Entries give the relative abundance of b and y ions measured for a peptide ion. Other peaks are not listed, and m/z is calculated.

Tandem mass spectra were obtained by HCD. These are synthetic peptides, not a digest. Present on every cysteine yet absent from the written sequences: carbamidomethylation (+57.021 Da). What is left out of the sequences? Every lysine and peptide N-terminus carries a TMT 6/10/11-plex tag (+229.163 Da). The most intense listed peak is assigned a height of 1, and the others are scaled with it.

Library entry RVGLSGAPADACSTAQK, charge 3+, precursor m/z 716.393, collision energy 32
193.639 -> 0.010 <b1++>
252.671 -> 0.020 <y2++>
271.684 -> 0.010 <b3++>
328.226 -> 0.010 <b4++>
371.742 -> 0.030 <b5++>
376.276 -> 0.430 <y1>
400.253 -> 0.120 <b6++>
435.772 -> 0.190 <b7++>
484.298 -> 0.130 <b8++>
504.334 -> 0.320 <y2>
519.817 -> 0.100 <b9++>
542.361 -> 0.020 <b3>
575.371 -> 0.350 <y3>
577.330 -> 1.000 <b10++>
612.849 -> 0.130 <b11++>
655.445 -> 0.020 <b4>
676.419 -> 0.210 <y4>
692.864 -> 0.070 <b12++>
736.380 -> 0.020 <b13++>
742.477 -> 0.030 <b5>
763.451 -> 0.260 <y5>
786.904 -> 0.020 <b14++>
799.499 -> 0.150 <b6>
870.536 -> 0.260 <b7>
923.482 -> 0.120 <y6>
994.519 -> 0.090 <y7>
1038.626 -> 0.040 <b9>
1109.546 -> 0.040 <y8>
1153.653 -> 0.360 <b10>
1180.583 -> 0.020 <y9>
1224.690 -> 0.060 <b11>
1277.636 -> 0.020 <y10>

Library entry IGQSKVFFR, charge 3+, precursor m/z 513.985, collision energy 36
175.119 -> 0.680 <y1>
322.187 -> 0.080 <y2>
343.254 -> 0.240 <b1>
400.276 -> 0.080 <b2>
469.256 -> 0.120 <y3>
486.816 -> 1.000 <b5++>
506.811 -> 0.080 <y6++>
528.334 -> 0.200 <b3>
536.350 -> 0.840 <b6++>
568.324 -> 0.080 <y4>
570.840 -> 0.080 <y7++>
599.351 -> 0.960 <y8++>
609.884 -> 0.640 <b7++>
615.366 -> 0.080 <b4>
683.418 -> 0.520 <b8++>
1012.614 -> 0.040 <y6>
1197.694 -> 0.160 <y8>

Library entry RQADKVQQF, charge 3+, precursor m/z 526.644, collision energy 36
166.086 -> 0.375 <y1>
193.639 -> 0.112 <b1++>
257.669 -> 0.088 <b2++>
293.187 -> 0.025 <b3++>
294.145 -> 0.112 <y2>
350.701 -> 1.000 <b4++>
386.271 -> 0.088 <b1>
422.203 -> 0.038 <y3>
529.330 -> 0.387 <b5++>
578.864 -> 0.462 <b6++>
642.893 -> 0.600 <b7++>
700.394 -> 0.550 <b4>
706.922 -> 0.100 <b8++>
878.530 -> 0.337 <y5>
1064.594 -> 0.050 <y7>